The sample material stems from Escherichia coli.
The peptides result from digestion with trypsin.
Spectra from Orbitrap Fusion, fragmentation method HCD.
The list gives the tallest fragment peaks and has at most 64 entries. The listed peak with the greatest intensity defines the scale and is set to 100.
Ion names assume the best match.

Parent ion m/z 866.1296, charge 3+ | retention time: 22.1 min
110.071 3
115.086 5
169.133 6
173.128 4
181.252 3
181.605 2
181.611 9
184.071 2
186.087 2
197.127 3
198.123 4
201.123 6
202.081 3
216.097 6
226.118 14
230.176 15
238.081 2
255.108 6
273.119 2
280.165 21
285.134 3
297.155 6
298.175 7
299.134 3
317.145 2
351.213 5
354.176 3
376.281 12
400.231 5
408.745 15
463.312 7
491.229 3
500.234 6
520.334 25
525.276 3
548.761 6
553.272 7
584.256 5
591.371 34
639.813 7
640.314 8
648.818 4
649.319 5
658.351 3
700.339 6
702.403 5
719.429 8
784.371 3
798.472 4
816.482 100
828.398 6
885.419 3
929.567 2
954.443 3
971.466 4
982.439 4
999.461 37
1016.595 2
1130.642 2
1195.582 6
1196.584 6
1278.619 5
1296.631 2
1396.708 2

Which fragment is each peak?
110.071 -> Imm-H, 169.133 -> PV-CO internal, 173.128 -> TV-CO internal, 184.071 -> NS-H2O internal, 186.087 -> QG internal, 197.127 -> PV internal, 198.123 -> PQ-CO internal, 201.123 -> TV internal, 202.081 -> NS internal, 216.097 -> b2, 226.118 -> PQ internal, 255.108 -> ANS-H2O internal, 273.119 -> ANS internal, 280.165 -> PVT-H2O internal, 285.134 -> HF internal, 297.155 -> PQA internal, 298.175 -> PVT internal, 299.134 -> b3-H2O, 317.145 -> b3, 351.213 -> y5-H2O++, 354.176 -> PQAG internal, 376.281 -> y1, 400.231 -> y6-NH3++, 408.745 -> y6++, 463.312 -> y2, 491.229 -> b9-H2O++, 500.234 -> b9++, 520.334 -> y3, 525.276 -> a5, 548.761 -> b10++, 553.272 -> b5, 591.371 -> y4, 639.813 -> b12-H2O++, 640.314 -> b12-NH3++, 648.818 -> b12++, 649.319 -> b12++ isotope, 700.339 -> b6, 702.403 -> y5-NH3, 719.429 -> y5, 798.472 -> y6-H2O, 816.482 -> y6, 828.398 -> b7, 885.419 -> b8, 929.567 -> y7, 971.466 -> a9, 982.439 -> b9-NH3, 999.461 -> b9, 1016.595 -> y8, 1130.642 -> y9, 1195.582 -> b11, 1196.584 -> b11 isotope, 1278.619 -> b12-H2O, 1296.631 -> b12

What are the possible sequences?
- SQTVHFQGNPVTVANSIPQAGSK(tmt) (0.99)

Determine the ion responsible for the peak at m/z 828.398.
What appears at m/z 828.398 is b7, namely the first 7 residues (SQTVHFQ), charge 1+.

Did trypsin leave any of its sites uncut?
There are none.

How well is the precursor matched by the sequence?
Computed m/z 866.1275, giving +2.4 ppm error.